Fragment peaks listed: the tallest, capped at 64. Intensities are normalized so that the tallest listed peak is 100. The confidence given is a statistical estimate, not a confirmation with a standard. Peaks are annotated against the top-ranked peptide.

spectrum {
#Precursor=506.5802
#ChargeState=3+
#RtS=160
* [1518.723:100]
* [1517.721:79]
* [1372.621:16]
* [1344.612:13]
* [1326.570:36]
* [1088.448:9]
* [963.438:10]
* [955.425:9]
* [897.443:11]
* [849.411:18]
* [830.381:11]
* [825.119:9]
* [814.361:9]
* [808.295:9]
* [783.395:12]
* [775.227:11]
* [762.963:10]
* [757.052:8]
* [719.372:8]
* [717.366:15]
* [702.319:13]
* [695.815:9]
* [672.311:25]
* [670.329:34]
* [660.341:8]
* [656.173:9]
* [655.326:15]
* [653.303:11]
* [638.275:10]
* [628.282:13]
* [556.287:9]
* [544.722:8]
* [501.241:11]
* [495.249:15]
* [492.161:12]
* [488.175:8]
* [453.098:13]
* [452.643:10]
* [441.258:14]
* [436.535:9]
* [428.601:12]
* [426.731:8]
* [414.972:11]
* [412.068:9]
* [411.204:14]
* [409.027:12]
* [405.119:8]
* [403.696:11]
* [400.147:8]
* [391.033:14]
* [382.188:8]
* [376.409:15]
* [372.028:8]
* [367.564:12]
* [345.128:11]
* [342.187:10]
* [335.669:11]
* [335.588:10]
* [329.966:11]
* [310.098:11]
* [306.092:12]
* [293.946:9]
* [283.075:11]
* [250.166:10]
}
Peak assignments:
660.341 → y6
717.366 → y7
963.438 → y9
342.187 → b3
441.258 → b4
670.329 → b6
335.669 → b6^2
830.381 → y8-H2O
1344.612 → y13-NH3
672.311 → y13-H2O^2
653.303 → b6-NH3
1517.721 → prec
1518.723 → prec 13C
Candidates, best first:
  RGQVNDMGDRNGAK (highly likely, 90%)
Molecular formula: C58H100N24O22S
Monoisotopic mass: 1516.7165 Da
Mass error: +1.5 ppm
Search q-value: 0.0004
Neutral mass: 1516.719 Da
Order not fixed by the main ion series: R1-Q3, D9-K14

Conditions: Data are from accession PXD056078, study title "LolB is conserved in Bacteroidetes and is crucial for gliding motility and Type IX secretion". Taxon: Flavobacterium johnsoniae. Proteins were subjected to digestion with trypsin. Mass spectrometer used: timsTOF Pro.